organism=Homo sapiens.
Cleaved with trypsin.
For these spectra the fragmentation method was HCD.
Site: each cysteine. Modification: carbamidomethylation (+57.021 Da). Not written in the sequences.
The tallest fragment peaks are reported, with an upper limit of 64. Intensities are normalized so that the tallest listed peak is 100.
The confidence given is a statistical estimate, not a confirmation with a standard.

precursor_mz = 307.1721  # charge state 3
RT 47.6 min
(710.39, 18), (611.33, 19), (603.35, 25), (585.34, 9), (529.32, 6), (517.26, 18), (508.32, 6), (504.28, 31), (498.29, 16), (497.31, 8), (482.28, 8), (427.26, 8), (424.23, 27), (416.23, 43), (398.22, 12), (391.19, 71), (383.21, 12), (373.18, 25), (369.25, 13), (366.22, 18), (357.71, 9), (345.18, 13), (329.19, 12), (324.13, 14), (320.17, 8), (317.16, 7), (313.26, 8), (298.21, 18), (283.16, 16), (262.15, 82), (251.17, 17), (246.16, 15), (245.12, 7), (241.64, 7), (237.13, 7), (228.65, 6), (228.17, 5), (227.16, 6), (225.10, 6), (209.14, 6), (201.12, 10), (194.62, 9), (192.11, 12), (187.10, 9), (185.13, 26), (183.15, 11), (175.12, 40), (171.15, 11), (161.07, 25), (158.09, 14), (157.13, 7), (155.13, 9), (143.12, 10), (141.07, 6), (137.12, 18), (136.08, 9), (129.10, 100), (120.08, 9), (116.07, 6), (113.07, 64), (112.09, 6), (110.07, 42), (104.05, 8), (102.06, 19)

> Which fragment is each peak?
  175.12 y1 +R
  262.15 y2 +S
  391.19 y3 +E
  504.28 y4 +I
  603.35 y5 +V
  366.22 y6 2+ +K
  317.16 b3 +GMK
  416.23 b4 +V
  529.32 b5 +I
  158.09 y1-NH3
  245.12 y2-NH3
  373.18 y3-H2O
  187.10 y3-H2O 2+
  585.34 y5-H2O
  357.71 y6-NH3 2+
  398.22 b4-H2O
  161.07 a2
  102.06 immonium E
  104.05 immonium M
  112.09 immonium R-NH3

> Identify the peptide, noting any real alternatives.
GMKVIESR
Probability correct: 99%
Lower-ranked matches: -

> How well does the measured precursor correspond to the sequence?
Theoretical m/z = 307.1725, thus error = -1.3 ppm.

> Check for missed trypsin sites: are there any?
missed=1; after K3.